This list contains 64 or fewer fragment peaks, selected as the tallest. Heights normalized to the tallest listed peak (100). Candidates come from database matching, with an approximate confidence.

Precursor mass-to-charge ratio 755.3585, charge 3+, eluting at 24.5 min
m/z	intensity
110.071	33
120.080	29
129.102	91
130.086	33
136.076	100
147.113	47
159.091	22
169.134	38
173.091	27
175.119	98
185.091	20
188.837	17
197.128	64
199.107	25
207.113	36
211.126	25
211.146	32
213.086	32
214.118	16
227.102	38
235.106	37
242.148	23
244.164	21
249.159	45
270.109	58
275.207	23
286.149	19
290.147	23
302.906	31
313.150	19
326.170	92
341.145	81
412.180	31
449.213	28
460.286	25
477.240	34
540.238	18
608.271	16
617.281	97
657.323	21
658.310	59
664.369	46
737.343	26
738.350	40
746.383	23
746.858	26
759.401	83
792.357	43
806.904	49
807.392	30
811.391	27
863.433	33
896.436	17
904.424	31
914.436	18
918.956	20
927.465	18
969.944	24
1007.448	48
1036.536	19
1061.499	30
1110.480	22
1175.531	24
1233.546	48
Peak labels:
m/z 147.113: y(1)
m/z 275.207: y(2)
m/z 664.369: y(5)
m/z 811.391: y(14)(2+)
m/z 904.424: y(15)(2+)
m/z 969.944: y(16)(2+)
m/z 197.128: b(2)
m/z 326.170: b(3)
m/z 129.102: y(1)-18
m/z 130.086: y(1)-17
m/z 792.357: b(14)-17(2+)
m/z 169.134: a(2)
m/z 136.076: Y immonium
m/z 159.091: W immonium
Suggested sequence: (+26)-LGEMWNNTAADDKQPYEKK
How sure: uncertain

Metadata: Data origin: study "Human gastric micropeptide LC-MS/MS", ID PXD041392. Sample from Homo sapiens. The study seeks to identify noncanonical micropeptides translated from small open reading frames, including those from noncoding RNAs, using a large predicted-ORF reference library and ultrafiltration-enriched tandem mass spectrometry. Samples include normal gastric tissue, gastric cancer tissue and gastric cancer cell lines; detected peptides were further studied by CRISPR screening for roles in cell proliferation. The sample: extract: 3-10 kDa ultrafiltration fraction. Proteolysis: trypsin. The instrument in this experiment was Orbitrap Fusion Lumos; ions were fragmented by HCD.